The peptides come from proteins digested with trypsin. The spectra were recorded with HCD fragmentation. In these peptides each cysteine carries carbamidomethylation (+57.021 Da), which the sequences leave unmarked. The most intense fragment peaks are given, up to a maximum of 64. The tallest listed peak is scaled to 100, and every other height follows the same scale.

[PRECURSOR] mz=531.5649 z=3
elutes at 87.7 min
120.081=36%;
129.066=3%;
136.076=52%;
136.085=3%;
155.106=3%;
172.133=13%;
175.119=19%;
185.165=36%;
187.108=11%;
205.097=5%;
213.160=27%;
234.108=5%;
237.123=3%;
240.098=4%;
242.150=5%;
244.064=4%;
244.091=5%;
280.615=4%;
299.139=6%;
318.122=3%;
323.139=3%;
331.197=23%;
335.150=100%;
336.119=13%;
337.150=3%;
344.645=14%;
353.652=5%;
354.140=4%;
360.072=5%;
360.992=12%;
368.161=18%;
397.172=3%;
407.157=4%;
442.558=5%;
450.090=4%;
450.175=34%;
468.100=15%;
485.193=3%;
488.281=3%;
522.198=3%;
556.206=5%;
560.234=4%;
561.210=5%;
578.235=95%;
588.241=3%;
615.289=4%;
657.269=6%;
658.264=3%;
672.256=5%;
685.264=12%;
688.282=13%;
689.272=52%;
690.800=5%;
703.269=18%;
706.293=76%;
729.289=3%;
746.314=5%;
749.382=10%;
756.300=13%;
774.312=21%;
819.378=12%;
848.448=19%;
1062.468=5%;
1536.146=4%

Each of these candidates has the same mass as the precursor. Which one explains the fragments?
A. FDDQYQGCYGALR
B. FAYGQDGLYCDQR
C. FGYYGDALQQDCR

Answer: C
b and y ion matches: 1 for A, 2 for B and 13 for C.

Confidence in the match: 99%
Fragment annotation: 175.119: y1, 335.150: y2, 450.175: y3, 578.235: y4, 706.293: y5, 353.652: y5^2, 819.378: y6, 1062.468: y9, 205.097: b2, 368.161: b3, 588.241: b5, 703.269: b6, 774.312: b7, 318.122: y2-NH3, 561.210: y4-NH3, 280.615: y4-H2O^2, 688.282: y5-H2O, 689.272: y5-NH3, 344.645: y5-H2O^2, 685.264: b6-H2O, 756.300: b7-H2O, 746.314: a7, 242.150: internal LQ, 244.091: internal QD, 336.119: internal YGD, 407.157: internal YGDA, 120.081: immonium F, 136.076: immonium Y